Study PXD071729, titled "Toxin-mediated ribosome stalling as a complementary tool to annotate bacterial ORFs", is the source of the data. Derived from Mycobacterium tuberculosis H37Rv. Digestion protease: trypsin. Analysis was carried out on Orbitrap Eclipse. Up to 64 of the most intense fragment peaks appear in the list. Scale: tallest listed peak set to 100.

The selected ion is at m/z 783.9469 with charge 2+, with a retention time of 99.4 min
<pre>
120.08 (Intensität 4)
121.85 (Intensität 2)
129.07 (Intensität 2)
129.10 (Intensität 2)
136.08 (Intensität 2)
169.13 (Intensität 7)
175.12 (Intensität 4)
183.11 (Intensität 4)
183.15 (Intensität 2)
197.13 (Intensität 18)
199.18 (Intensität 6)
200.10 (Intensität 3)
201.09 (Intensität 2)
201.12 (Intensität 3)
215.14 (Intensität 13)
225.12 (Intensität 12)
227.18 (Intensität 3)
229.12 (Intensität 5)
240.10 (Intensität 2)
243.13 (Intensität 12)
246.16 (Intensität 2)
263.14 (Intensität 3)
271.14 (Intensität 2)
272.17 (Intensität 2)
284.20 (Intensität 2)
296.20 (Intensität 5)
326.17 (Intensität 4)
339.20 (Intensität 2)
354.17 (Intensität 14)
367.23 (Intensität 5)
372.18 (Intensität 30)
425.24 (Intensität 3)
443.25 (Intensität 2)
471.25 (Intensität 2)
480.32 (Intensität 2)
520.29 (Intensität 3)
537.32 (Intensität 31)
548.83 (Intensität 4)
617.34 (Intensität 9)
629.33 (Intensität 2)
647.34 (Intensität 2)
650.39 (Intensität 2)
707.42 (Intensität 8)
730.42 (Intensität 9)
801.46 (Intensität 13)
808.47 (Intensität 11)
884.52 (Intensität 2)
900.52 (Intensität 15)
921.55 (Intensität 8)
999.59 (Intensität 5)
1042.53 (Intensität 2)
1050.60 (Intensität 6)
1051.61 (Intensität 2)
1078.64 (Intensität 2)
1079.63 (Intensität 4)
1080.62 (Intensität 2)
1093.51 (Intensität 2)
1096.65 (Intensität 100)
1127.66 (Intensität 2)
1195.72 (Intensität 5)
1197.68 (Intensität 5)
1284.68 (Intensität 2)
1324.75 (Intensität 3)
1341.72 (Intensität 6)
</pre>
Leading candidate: ELEVPVVAISQLNR
Assignment confidence: 99%
Modified residues: none
Intensity explained: 69%
Backbone bonds with an ion: 9 of 13
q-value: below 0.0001
Organism: Mycobacterium tuberculosis
Precursor neutral mass: 1565.879 Da
Residues whose order the peaks leave open: E1-L2, S10-N13
Assignments: internal VP-CO 169.13, y1 175.12, internal IS-H2O 183.11, internal VP 197.13, internal IS 201.12, a2 215.14, b2-H2O 225.12, internal EV 229.12, b2 243.13, internal VPV 296.20, internal EVP 326.17, b3-H2O 354.17, internal PVVA 367.23, b3 372.18, internal EVPV 425.24, a4 443.25, b4 471.25, internal PVVAI 480.32, y10++ 548.83, y5 617.34, y6 730.42, y7 801.46, y8 900.52, y9 999.59, y10-H2O 1078.64, y10-NH3 1079.63, y10 1096.65, y11 1195.72, y12 1324.75
Probably mixed in: LLGSFELTGIPPAPR, 2+, precursor 784.45. Ions: b2 227.18, b3 284.20, y5 537.32, b6 647.34, y7 707.42, y8 808.47, y9 921.55, y10 1050.60, y13 1341.72